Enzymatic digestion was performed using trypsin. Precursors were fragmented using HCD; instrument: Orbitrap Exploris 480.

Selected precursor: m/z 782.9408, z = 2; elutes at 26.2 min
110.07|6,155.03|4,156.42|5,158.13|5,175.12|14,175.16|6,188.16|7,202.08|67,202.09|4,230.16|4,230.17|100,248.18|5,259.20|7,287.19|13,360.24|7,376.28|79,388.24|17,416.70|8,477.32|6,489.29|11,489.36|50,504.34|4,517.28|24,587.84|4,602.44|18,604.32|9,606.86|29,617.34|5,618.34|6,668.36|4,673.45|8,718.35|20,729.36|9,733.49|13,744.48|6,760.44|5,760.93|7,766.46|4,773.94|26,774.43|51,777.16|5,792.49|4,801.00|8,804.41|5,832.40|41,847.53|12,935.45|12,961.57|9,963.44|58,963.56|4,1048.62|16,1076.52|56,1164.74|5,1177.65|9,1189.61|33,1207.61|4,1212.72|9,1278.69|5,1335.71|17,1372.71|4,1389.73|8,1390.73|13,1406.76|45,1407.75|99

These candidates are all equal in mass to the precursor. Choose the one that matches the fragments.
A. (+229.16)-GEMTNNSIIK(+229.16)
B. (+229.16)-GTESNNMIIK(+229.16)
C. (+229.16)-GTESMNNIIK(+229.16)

Candidate B. Matched b and y ions per candidate: 8 for A, 17 for B and 13 for C.

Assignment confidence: confident, 99%
Assigned peaks:
| m/z | ion |
|---|---|
| 376.28 | y1+ |
| 489.36 | y2+ |
| 602.44 | y3+ |
| 733.49 | y4+ |
| 847.53 | y5+ |
| 961.57 | y6+ |
| 1177.65 | y8+ |
| 1278.69 | y9+ |
| 287.19 | b1+ |
| 388.24 | b2+ |
| 517.28 | b3+ |
| 604.32 | b4+ |
| 718.35 | b5+ |
| 832.40 | b6+ |
| 963.44 | b7+ |
| 1076.52 | b8+ |
| 1189.61 | b9+ |
| 259.20 | a1+ |
| 360.24 | a2+ |
| 489.29 | a3+ |
| 804.41 | a6+ |
| 935.45 | a7+ |
| 773.94 | precursor-H2O++ |
| 774.43 | precursor-NH3++ |
| 230.17 | intact tag |